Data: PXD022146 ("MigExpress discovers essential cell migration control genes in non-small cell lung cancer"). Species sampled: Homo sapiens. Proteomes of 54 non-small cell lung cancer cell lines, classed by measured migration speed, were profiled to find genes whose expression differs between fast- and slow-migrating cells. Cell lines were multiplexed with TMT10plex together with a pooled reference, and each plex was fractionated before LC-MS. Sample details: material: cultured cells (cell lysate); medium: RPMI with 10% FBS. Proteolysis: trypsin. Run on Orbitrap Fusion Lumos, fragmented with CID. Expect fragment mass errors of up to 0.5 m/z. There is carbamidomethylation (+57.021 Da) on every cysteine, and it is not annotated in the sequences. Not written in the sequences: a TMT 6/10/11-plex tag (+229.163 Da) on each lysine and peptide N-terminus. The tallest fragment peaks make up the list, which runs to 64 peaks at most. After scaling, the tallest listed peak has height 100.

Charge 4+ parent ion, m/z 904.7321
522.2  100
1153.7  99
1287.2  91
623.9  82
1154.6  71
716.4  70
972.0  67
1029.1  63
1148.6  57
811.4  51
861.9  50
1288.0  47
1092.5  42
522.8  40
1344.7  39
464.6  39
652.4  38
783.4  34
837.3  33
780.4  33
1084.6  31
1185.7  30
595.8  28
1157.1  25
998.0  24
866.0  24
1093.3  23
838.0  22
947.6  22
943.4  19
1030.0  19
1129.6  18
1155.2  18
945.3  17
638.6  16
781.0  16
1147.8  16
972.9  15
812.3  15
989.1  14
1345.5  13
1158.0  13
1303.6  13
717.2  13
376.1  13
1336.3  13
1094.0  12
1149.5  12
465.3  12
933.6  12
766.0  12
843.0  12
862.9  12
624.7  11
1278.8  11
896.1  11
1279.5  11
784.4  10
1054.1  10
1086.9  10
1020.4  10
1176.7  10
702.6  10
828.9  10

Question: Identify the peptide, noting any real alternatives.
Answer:
* LIKDDFLQQNGYTPYDRFCPFYK, 0.99

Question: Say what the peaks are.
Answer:
- 376.1: y1
- 522.2: b5²⁺ or y2-NH3
- 595.8: b6²⁺
- 652.4: b7²⁺
- 716.4: b8²⁺
- 780.4: b9²⁺
- 783.4: y4
- 784.4: y4 isotope
- 811.4: y10²⁺
- 843.0: b17³⁺
- 861.9: y11²⁺
- 866.0: b11²⁺
- 943.4: y5 or y12²⁺
- 945.3: b19³⁺
- 947.6: b12²⁺
- 972.0: y13²⁺
- 989.1: b13-H2O²⁺
- 998.0: b13²⁺
- 1029.1: y14²⁺
- 1157.1: y16²⁺
- 1176.7: b16-H2O²⁺
- 1185.7: b16²⁺
- 1287.2: y18²⁺
- 1303.6: b7
- 1344.7: y19²⁺

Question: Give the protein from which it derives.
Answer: V-type proton ATPase catalytic subunit A (ATP6V1A, P38606), residues 514 to 536.

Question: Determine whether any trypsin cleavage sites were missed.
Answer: 2 skipped, after K3 and R17.

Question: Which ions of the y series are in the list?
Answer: y1, y4, y10, y11, y13, y14, y16, y18 and y19.

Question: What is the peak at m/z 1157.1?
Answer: The ion observed at m/z 1157.1 is y16²⁺. It represents the last 16 residues (QQNGYTPYDRFCPFYK), charge 2+.